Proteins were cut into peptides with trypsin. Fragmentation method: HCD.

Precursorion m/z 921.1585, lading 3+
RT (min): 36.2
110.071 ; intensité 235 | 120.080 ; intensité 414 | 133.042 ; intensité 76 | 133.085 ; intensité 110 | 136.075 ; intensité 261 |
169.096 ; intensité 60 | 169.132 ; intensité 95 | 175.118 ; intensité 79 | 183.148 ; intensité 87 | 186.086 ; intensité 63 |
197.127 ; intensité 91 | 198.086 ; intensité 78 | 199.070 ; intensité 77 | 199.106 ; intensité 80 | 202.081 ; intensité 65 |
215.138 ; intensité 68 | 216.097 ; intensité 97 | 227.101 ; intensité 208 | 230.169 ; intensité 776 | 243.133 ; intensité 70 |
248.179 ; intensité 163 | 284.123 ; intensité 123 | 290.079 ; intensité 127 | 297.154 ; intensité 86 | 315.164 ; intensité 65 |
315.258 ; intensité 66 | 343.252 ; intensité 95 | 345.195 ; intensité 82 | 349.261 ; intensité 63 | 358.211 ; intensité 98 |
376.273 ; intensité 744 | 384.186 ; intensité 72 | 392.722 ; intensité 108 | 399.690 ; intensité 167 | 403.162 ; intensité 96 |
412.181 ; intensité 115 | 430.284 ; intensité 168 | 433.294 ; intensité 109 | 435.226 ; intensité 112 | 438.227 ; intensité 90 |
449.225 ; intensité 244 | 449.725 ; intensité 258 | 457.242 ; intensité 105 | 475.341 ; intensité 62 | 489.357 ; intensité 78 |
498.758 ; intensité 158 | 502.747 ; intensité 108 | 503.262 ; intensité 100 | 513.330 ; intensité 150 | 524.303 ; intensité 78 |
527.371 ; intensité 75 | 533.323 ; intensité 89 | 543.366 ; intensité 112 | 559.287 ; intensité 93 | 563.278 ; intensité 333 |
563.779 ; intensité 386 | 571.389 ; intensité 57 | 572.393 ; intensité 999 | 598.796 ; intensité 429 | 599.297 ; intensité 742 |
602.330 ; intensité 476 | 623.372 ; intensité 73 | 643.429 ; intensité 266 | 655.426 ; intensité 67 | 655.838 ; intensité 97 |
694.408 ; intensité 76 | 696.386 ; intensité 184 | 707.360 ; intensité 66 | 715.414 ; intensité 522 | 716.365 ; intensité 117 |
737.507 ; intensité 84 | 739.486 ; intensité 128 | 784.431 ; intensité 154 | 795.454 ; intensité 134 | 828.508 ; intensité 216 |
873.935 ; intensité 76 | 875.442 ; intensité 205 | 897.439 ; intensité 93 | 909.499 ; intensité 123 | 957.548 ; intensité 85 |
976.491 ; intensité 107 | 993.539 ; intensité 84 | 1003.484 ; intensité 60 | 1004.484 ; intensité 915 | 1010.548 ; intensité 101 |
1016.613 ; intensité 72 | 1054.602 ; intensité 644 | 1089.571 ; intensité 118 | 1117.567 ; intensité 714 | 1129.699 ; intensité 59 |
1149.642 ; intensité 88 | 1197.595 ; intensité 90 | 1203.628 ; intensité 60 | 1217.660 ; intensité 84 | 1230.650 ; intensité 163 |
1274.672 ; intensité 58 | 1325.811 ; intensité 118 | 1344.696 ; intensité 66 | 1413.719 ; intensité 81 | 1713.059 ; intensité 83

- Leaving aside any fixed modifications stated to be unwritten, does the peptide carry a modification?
  Yes, as follows: a TMT 6/10/11-plex tag on the N-terminus, carbamidomethylation on C6 and a TMT 6/10/11-plex tag on K21.

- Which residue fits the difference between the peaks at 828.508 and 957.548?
  The gap is 129.040, which matches glutamate (E), residue mass 129.043.

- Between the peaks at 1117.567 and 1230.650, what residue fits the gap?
  A residue mass of 113.084, that of leucine or isoleucine (L/I), matches the observed gap of 113.083.

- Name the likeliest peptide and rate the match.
  1. (+229.16)-DGTVLC(+57.02)ELINSLYPEGQAPVK(+229.16) (confident)

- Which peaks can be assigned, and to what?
  133.042  imm. C(cam)
136.075  imm. Y
230.169  whole tag
284.123  internal PEG
297.154  internal QAP
315.164  internal INS
345.195  b1
376.273  y1
403.162  internal LC(+57.02)E
412.181  internal PEGQ
475.341  y2
503.262  b3
572.393  y3
602.330  b4
643.429  y4
715.414  b5
828.508  y6
875.442  b6
957.548  y7
976.491  a7
1004.484  b7
1054.602  y8
1089.571  a8
1117.567  b8
1217.660  y9
1230.650  b9
1344.696  b10
1413.719  b11-H2O
Probable second peptide in the scan: (+229.16)-VGFYVNTFQSIAGLEENFHK(+229.16)/3 at m/z 920.15, with y2 513.330, b3 533.323, b4 696.386, b5 795.454, b6 909.499, b7 1010.548